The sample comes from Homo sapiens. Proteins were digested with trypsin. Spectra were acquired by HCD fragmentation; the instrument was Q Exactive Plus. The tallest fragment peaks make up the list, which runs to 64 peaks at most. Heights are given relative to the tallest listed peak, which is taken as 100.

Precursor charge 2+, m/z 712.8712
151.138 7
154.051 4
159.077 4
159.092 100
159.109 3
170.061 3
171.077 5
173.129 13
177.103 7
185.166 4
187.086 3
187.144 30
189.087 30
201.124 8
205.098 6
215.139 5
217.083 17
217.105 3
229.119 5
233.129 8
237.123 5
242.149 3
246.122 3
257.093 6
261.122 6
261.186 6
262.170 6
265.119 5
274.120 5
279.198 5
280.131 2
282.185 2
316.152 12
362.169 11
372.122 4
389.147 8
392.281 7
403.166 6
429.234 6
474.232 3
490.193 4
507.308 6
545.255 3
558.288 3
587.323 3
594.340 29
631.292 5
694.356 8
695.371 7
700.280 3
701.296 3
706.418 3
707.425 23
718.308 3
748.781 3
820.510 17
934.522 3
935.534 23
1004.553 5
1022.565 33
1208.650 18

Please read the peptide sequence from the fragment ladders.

The neutral mass calculated from the precursor m/z 712.8712 and charge 2+ is 1423.728 Da.

Starting from water plus a proton (19.018), the y series reads from the C-terminus:
y1 151.138: +132.120 = K(+4.03)
y2 279.198: +128.060 = Q
y3 392.281: +113.083 = L/I
y4 507.308: +115.027 = D
y5 594.340: +87.032 = S
y6 707.425: +113.085 = L/I
y7 820.510: +113.085 = L/I
y8 935.534: +115.024 = D
y9 1022.565: +87.031 = S
y10 1208.650: +186.085 = W
From the final y ion to the whole peptide (MH+): 216.09 = a gap that may be C + L/I, or D + T, or E + S (this step gives no order)

Here is the b series, read from the N-terminus and starting from a proton (1.007):
b2 217.083: +216.076 = a gap that may be C + L/I, or D + T, or E + S (this step gives no order)
b3 403.166: +186.083 = W
b4 490.193: +87.027 = S
b6 718.308: +228.115 = a gap that may be D + L/I, or E + V (this step gives no order)

The steps fix [gap 216.076]WSDLLSDLQK[Label:2H(4)], where a mass stands for residues that they leave open. L stands for leucine or isoleucine, which have the same mass.

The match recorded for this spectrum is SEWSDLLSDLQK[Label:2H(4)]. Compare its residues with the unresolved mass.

SE weighs 216.075, for the gap of 216.076.
Calculated mass 1423.713 Da; observed 1423.728 Da.

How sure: very likely
Interpreted peaks:
  151.138 y(1)
  159.092 Imm-W
  173.129 internal-LS-CO
  189.087 a(2)
  201.124 internal-LS
  217.083 b(2)
  229.119 internal-DL
  242.149 internal-LQ
  246.122 internal-WS-CO
  261.186 y(2)-H2O
  262.170 y(2)-NH3
  274.120 internal-WS
  279.198 y(2)
  316.152 internal-SDL
  389.147 internal-WSD
  392.281 y(3)
  403.166 b(3)
  429.234 internal-SDLL
  490.193 b(4)
  507.308 y(4)
  594.340 y(5)
  707.425 y(6)
  718.308 b(6)
  820.510 y(7)
  935.534 y(8)
  1004.553 y(9)-H2O
  1022.565 y(9)
  1208.650 y(10)